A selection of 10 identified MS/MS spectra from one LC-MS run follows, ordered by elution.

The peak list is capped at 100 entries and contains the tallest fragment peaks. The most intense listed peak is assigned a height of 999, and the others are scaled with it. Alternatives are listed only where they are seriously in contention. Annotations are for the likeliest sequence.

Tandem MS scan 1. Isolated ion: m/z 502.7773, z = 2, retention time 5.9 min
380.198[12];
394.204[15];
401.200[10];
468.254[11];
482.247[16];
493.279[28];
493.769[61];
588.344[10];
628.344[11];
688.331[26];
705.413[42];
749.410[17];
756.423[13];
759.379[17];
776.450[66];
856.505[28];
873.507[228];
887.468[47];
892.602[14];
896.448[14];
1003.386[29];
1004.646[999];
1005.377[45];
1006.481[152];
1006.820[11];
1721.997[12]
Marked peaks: 705.413 [y_6], 776.450 [y_7], 873.507 [y_8], 401.200 [b_4], 759.379 [b_7], 380.198 [b_7^2+], 887.468 [b_8], 856.505 [y_8-17], 493.769 [p-18^2+]
What it could be:
#1 MPATETKKV | 0.99
Molecular formula: C43H77N11O14S
Precursor mass error: +2.8 ppm
Backbone bonds with an ion: 6 of 8
Source protein: Melanoma-associated antigen D2 (MAGED2, Q9UNF1)
Position in protein: 118-126
Observed mass: 1003.540 Da
Residues the ladder does not order: E5-K7

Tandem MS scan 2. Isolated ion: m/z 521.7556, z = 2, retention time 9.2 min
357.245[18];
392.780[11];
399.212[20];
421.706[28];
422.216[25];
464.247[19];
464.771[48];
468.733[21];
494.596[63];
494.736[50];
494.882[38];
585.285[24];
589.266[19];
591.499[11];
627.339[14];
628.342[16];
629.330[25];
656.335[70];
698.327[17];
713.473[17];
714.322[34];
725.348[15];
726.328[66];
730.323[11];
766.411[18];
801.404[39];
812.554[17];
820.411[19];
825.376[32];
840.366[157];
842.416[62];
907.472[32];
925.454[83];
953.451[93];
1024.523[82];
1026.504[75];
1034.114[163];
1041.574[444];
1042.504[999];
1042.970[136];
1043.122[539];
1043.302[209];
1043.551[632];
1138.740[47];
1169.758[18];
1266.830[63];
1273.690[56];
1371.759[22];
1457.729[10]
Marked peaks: 585.285 [y_5], 714.322 [y_6], 842.416 [y_7], 421.706 [y_7^2+], 589.266 [b_5], 726.328 [b_6], 840.366 [b_7], 953.451 [b_8], 698.327 [a_6], 925.454 [a_8], 1042.504 [p]
What it could be:
#1 AEKEMHNLA | 0.90
Molecular formula: C43H71N13O15S
Precursor mass error: +5.1 ppm
Backbone bonds with an ion: 7 of 8
Source protein: Serine/threonine-protein kinase RIO3 (RIOK3, O14730)
Position in protein: 329-337
Observed mass: 1041.497 Da
Residues the ladder does not order: A1-E2

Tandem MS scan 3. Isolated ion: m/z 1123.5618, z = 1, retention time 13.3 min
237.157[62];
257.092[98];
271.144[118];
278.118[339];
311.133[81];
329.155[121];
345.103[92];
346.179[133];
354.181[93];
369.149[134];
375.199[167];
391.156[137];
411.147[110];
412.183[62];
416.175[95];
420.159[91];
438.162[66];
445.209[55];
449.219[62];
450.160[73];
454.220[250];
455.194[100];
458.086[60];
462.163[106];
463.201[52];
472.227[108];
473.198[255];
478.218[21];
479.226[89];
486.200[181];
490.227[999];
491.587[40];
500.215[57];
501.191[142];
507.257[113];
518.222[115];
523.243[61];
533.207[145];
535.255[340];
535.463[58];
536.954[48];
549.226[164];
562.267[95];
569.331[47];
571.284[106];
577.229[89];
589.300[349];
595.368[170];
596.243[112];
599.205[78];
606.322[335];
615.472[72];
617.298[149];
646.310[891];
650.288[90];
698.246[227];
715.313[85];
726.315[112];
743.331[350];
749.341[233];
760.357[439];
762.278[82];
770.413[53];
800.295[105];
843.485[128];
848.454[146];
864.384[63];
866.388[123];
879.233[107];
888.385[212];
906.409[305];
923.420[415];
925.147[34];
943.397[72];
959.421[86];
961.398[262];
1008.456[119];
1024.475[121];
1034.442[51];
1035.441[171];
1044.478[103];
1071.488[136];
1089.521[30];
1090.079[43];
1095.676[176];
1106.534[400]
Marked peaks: 375.199 [y_3], 490.227 [y_4], 589.300 [y_5], 646.310 [y_6], 760.357 [y_7], 923.420 [y_8], 1024.475 [y_9], 478.218 [b_4], 535.255 [b_5], 749.341 [b_7], 571.284 [y_5-18], 743.331 [y_7-17], 906.409 [y_8-17], 518.222 [b_5-17], 617.298 [b_6-17], 959.421 [b_9-18], 507.257 [a_5], 1106.534 [p-17], 271.144 [NGV internal], 278.118 [YN internal]
What it could be:
#1 VTYNGVDNNK | 0.99
Molecular formula: C47H74N14O18
Precursor mass error: +21.3 ppm
Backbone bonds with an ion: 7 of 9
Source protein: Septin-7 (SEPTIN7, Q16181)
Position in protein: 317-326
Observed mass: 1122.555 Da
Residues the ladder does not order: N8-K10

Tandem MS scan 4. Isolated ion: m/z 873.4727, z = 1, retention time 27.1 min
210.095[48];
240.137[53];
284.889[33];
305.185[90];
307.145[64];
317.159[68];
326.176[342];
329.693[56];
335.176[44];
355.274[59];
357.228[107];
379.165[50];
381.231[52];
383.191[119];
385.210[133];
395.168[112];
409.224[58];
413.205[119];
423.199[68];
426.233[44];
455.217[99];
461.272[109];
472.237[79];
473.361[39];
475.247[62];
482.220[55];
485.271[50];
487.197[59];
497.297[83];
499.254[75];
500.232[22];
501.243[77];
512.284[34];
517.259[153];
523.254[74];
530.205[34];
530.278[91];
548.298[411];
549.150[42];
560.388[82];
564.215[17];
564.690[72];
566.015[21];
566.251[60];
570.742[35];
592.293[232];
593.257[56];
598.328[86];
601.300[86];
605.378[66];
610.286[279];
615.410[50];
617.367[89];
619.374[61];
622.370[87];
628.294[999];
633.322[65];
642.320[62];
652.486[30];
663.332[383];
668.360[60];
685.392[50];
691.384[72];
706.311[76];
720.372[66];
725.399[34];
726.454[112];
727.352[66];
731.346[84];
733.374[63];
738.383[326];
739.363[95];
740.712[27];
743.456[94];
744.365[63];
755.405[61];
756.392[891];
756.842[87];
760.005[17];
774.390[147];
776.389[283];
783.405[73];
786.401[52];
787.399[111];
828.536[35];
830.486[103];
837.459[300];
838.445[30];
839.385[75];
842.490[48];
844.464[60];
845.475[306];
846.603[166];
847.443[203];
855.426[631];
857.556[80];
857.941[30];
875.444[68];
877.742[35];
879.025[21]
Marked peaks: 461.272 [y_4], 548.298 [y_5], 663.332 [y_6], 326.176 [b_3], 413.205 [b_4], 500.232 [b_5], 628.294 [b_6], 756.392 [b_7], 482.220 [b_5-18], 610.286 [b_6-18], 738.383 [b_7-18], 739.363 [b_7-17], 385.210 [a_4], 472.237 [a_5]
What it could be:
#1 PLDSSQKV | 0.99
Molecular formula: C37H64N10O14
Precursor mass error: +5.8 ppm
Backbone bonds with an ion: 6 of 7
Observed mass: 872.465 Da
Residues the ladder does not order: P1-L2

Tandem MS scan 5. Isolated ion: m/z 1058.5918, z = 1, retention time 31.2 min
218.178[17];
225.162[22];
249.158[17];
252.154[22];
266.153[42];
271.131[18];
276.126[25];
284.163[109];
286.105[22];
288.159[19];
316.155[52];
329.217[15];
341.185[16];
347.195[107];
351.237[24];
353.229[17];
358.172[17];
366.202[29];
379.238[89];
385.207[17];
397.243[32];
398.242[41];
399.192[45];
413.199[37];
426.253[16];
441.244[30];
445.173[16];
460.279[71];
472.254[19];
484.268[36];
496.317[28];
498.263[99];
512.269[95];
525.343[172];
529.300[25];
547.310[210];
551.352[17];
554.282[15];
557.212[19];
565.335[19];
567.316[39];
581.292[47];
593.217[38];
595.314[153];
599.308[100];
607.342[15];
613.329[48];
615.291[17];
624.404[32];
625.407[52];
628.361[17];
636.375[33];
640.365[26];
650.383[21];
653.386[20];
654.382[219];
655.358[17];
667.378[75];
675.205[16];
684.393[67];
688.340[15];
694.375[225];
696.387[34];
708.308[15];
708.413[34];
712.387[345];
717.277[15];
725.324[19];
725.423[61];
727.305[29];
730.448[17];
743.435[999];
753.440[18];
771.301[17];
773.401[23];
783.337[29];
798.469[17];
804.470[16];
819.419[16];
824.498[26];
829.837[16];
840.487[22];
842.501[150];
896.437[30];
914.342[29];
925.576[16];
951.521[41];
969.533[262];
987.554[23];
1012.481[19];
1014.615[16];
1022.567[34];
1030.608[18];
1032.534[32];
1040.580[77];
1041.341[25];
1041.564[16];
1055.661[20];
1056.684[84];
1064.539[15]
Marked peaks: 347.195 [y_3], 460.279 [y_4], 547.310 [y_5], 743.435 [y_7], 842.501 [y_8], 316.155 [b_3], 413.199 [b_4], 512.269 [b_5], 599.308 [b_6], 712.387 [b_7], 840.487 [b_8], 969.533 [b_9], 529.300 [y_5-18], 628.361 [y_6-18], 725.423 [y_7-18], 824.498 [y_8-18], 581.292 [b_6-18], 694.375 [b_7-18], 951.521 [b_9-18], 288.159 [a_3], 385.207 [a_4], 684.393 [a_7], 1040.580 [p-18], 1041.564 [p-17], 266.153 [PVS-18 internal], 284.163 [PVS internal], 329.217 [SLK internal], 397.243 [PVSL internal], 525.343 [PVSLK internal], 654.382 [PVSLKE internal]
What it could be:
#1 SEVPVSLKEA | 0.99
Molecular formula: C46H79N11O17
Precursor mass error: +17.9 ppm
Backbone bonds with an ion: 8 of 9
Source protein: Spectrin beta chain, non-erythrocytic 1 (SPTBN1, Q01082)
Position in protein: 2251-2260
Observed mass: 1057.585 Da
Residues the ladder does not order: S1-E2

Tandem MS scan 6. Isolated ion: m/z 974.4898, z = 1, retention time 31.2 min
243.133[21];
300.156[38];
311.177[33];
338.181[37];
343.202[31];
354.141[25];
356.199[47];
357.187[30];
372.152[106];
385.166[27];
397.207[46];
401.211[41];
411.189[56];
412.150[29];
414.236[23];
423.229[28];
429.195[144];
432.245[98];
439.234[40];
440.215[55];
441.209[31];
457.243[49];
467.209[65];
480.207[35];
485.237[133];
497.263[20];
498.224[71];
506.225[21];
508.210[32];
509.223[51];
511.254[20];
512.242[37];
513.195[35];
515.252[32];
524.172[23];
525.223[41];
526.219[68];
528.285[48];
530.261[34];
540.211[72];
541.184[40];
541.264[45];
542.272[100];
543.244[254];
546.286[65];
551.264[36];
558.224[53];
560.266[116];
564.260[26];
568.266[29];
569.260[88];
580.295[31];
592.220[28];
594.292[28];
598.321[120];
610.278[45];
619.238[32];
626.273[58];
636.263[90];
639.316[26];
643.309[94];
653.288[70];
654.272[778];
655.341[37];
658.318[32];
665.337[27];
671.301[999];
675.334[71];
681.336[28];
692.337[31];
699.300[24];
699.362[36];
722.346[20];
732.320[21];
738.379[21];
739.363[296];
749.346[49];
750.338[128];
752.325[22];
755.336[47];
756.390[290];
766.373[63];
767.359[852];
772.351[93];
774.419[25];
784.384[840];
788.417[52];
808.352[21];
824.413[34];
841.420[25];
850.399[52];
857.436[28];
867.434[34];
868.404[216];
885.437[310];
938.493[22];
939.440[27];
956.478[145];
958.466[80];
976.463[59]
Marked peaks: 432.245 [y_4], 546.286 [y_5], 675.334 [y_6], 788.417 [y_7], 300.156 [b_3], 429.195 [b_4], 543.244 [b_5], 671.301 [b_6], 784.384 [b_7], 885.437 [b_8], 414.236 [y_4-18], 528.285 [y_5-18], 411.189 [b_4-18], 525.223 [b_5-18], 526.219 [b_5-17], 653.288 [b_6-18], 654.272 [b_6-17], 766.373 [b_7-18], 767.359 [b_7-17], 867.434 [b_8-18], 868.404 [b_8-17], 515.252 [a_5], 643.309 [a_6], 756.390 [a_7], 857.436 [a_8], 956.478 [p-18], 243.133 [EI internal], 343.202 [QIT internal], 354.141 [ENQ-18 internal], 356.199 [NQI internal], 372.152 [ENQ internal], 457.243 [NQIT internal], 485.237 [IENQ internal]
What it could be:
#1 GEIENQITA | 0.99
Molecular formula: C40H67N11O17
Precursor mass error: +11.2 ppm
Backbone bonds with an ion: 7 of 8
Source protein: Inactive tyrosine-protein kinase transmembrane receptor ROR1 (ROR1, Q01973)
Position in protein: 196-204
Observed mass: 973.483 Da
Residues the ladder does not order: G1-E2

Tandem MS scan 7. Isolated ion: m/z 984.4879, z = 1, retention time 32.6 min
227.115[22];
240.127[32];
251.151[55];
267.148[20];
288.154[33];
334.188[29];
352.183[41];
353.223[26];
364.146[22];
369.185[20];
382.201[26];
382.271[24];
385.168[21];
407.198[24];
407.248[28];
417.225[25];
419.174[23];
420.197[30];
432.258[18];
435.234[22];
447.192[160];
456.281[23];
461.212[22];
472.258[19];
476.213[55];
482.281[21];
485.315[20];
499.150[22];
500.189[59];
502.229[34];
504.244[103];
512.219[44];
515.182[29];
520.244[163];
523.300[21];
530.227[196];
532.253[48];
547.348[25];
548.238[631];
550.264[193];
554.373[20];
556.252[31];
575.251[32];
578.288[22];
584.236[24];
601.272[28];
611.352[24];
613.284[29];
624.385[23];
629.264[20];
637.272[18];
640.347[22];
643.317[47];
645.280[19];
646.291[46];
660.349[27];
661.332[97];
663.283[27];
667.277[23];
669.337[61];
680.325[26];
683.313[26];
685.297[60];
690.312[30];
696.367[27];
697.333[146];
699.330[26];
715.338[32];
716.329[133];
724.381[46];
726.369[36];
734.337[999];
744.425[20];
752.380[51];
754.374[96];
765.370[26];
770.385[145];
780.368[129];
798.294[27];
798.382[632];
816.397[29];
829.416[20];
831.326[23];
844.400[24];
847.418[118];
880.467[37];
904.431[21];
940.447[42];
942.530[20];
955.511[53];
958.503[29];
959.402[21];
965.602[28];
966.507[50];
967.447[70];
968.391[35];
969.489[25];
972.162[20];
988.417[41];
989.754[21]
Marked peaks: 288.154 [y_3], 637.272 [y_6], 734.337 [y_7], 847.418 [y_8], 251.151 [b_2], 435.234 [b_4], 550.264 [b_5], 697.333 [b_6], 798.382 [b_7], 716.329 [y_7-18], 829.416 [y_8-18], 417.225 [b_4-18], 532.253 [b_5-18], 780.368 [b_7-18], 669.337 [a_6], 770.385 [a_7], 967.447 [p-17], 364.146 [DFT internal], 447.192 [PSDF internal], 548.238 [PSDFT internal], 645.280 [PSDFTP internal]
What it could be:
#1 HLPSDFTPA | 0.99
Molecular formula: C45H65N11O14
Precursor mass error: +9.5 ppm
Backbone bonds with an ion: 7 of 8
Source protein: Hemoglobin subunit alpha (HBA, P01966)
Position in protein: 113-121
Observed mass: 983.481 Da
Residues the ladder does not order: P8-A9

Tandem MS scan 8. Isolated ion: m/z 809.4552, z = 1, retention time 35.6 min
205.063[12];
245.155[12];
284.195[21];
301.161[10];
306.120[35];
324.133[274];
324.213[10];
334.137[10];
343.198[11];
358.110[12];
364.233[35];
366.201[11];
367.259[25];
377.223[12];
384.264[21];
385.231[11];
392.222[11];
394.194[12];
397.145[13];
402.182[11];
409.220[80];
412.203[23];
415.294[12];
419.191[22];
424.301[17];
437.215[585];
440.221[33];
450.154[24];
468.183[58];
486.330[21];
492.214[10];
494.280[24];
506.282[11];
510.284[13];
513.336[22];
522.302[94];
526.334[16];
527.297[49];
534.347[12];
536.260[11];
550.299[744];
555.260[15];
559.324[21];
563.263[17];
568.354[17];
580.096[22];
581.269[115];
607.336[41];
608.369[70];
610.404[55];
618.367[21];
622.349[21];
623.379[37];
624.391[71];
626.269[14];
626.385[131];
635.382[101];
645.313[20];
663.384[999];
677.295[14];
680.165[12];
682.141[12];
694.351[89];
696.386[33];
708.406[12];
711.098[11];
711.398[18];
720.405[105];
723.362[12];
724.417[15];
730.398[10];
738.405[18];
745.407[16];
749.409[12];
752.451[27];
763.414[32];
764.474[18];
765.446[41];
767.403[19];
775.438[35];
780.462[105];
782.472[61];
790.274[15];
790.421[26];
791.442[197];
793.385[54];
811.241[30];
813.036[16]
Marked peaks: 486.330 [y_5], 324.133 [b_3], 437.215 [b_4], 550.299 [b_5], 663.384 [b_6], 720.405 [b_7], 409.220 [a_4], 522.302 [a_5], 635.382 [a_6], 791.442 [p-18], 284.195 [LLG internal], 364.233 [HLL internal]
What it could be:
#1 GEHLLLGA | 0.95
#2 ADHLLLQ | 0.05
More than one sequence is compatible with the scan.
Molecular formula: C36H60N10O11
Precursor mass error: +4.5 ppm
Backbone bonds with an ion: 5 of 7
Observed mass: 808.448 Da
Residues the ladder does not order: G1-H3

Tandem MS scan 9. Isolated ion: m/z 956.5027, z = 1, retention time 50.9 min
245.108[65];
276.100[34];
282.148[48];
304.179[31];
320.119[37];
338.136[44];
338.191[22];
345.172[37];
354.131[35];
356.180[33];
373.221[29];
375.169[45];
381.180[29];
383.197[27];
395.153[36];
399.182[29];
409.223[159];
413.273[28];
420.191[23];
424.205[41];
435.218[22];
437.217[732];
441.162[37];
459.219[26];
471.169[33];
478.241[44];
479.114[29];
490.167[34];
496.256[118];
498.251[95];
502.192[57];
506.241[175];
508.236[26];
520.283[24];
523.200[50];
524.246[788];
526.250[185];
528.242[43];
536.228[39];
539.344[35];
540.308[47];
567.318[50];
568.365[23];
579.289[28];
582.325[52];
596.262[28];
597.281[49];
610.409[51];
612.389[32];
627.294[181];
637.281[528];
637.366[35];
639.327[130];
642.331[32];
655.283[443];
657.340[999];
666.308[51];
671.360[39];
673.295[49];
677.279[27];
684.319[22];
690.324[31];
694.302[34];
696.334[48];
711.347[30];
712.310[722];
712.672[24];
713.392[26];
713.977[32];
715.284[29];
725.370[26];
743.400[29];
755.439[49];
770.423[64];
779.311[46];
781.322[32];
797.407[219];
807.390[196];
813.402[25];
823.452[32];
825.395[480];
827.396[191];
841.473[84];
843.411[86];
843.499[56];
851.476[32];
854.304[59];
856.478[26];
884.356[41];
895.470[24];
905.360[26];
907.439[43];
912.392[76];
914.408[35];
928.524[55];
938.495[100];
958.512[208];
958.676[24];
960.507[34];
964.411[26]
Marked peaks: 520.283 [y_5], 657.340 [y_6], 770.423 [y_7], 841.473 [y_8], 437.217 [b_4], 524.246 [b_5], 655.283 [b_6], 712.310 [b_7], 825.395 [b_8], 639.327 [y_6-18], 823.452 [y_8-18], 506.241 [b_5-18], 637.281 [b_6-18], 694.302 [b_7-18], 807.390 [b_8-18], 409.223 [a_4], 496.256 [a_5], 627.294 [a_6], 684.319 [a_7], 797.407 [a_8], 938.495 [p-18], 276.100 [SMG internal]
What it could be:
#1 DAIHSMGLI | 0.99
Molecular formula: C41H69N11O13S
Precursor mass error: +16.4 ppm
Backbone bonds with an ion: 8 of 8
Source protein: Rho-associated protein kinase 2 (ROCK2, O75116)
Position in protein: 203-211
Observed mass: 955.495 Da
Residues the ladder does not order: none

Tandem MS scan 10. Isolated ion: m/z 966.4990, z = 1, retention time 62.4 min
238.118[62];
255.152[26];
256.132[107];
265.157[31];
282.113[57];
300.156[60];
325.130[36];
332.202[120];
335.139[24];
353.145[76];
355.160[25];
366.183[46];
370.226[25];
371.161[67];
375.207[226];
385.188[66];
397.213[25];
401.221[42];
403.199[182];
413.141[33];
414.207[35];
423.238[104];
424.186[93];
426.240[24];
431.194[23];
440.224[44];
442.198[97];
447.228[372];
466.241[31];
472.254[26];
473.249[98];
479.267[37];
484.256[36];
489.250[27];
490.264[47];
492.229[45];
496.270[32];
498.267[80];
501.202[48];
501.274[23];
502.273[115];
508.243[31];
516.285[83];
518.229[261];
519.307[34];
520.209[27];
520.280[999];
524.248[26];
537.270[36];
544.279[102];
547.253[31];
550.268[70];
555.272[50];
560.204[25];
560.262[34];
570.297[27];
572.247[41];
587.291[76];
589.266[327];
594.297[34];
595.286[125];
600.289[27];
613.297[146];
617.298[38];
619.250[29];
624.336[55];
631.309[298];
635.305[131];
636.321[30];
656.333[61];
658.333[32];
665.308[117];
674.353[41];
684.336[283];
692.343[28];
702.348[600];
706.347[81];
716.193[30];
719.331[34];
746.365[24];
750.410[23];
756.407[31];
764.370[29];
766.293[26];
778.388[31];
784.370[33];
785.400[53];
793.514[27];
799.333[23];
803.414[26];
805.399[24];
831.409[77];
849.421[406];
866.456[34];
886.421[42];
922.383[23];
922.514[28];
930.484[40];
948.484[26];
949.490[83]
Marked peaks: 265.157 [y_2], 423.238 [y_4], 520.280 [y_5], 635.305 [y_6], 706.347 [y_7], 332.202 [b_3], 447.228 [b_4], 544.279 [b_5], 631.309 [b_6], 702.348 [b_7], 849.421 [b_8], 502.273 [y_5-18], 617.298 [y_6-18], 613.297 [b_6-18], 684.336 [b_7-18], 831.409 [b_8-18], 516.285 [a_5], 674.353 [a_7], 948.484 [p-18], 949.490 [p-17], 238.118 [PSA-18 internal], 256.132 [PSA internal], 300.156 [LAD internal], 371.161 [ADPS internal], 397.213 [LADP internal], 403.199 [PSAF internal]
What it could be:
#1 FLADPSAFV | 0.99
Molecular formula: C47H67N9O13
Precursor mass error: +6.1 ppm
Backbone bonds with an ion: 7 of 8
Observed mass: 965.492 Da
Residues the ladder does not order: F1-L2

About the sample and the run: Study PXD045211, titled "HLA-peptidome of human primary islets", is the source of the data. The sample analysed here came from Homo sapiens. Recorded for this sample: material: pancreatic islets; clinical group: non-diabetic donor; treatment: none (untreated); extract: HLA class I-bound peptides (W6/32 immunoprecipitation). These peptides were analyzed without prior protease digestion. The data come from timsTOF SCP.